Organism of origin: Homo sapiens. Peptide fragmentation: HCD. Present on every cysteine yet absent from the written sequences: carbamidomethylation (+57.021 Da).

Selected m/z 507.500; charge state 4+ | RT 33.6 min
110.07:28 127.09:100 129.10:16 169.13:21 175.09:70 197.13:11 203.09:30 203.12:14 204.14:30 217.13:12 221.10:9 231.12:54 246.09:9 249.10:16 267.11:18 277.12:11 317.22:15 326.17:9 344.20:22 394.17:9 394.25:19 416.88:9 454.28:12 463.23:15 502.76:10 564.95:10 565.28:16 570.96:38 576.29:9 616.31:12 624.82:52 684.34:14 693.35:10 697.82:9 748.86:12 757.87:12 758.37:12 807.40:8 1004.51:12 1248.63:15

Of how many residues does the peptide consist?
Residue count: 19.

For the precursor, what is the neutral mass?
Neutral mass: 2025.971 Da; formula: (m/z − 1.00728) × 4.

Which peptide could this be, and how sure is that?
AMNPVEHPFGGGNHQHIGK
Conf.: near certain

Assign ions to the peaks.
204.14 y2, 317.22 y3, 454.28 y4, 1004.51 y10, 502.76 y10^2, 576.29 y11^2, 1248.63 y12, 624.82 y12^2, 416.88 y12^3, 693.35 y13^2, 757.87 y14^2, 807.40 y15^2, 570.96 y16^3, 203.09 b2, 129.10 y1-H2O, 616.31 y12-NH3^2, 748.86 y14-H2O^2, 175.09 a2, 169.13 PV-CO internal, 197.13 PV internal, 246.09 MN internal, 249.10 EH-H2O internal, 267.11 EH internal, 326.17 PVE internal, 463.23 PVEH internal, 110.07 immonium H, 758.37 y14^2+i

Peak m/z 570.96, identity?
m/z 570.96 is y16^3: the last 16 residues (PVEHPFGGGNHQHIGK), charge 3+.

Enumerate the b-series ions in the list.
b2.

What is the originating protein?
Large ribosomal subunit protein uL2 (RPL8, P62917), residues 203 to 221.

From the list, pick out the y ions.
y2, y3, y4, y10, y11, y12, y13, y14, y15 and y16.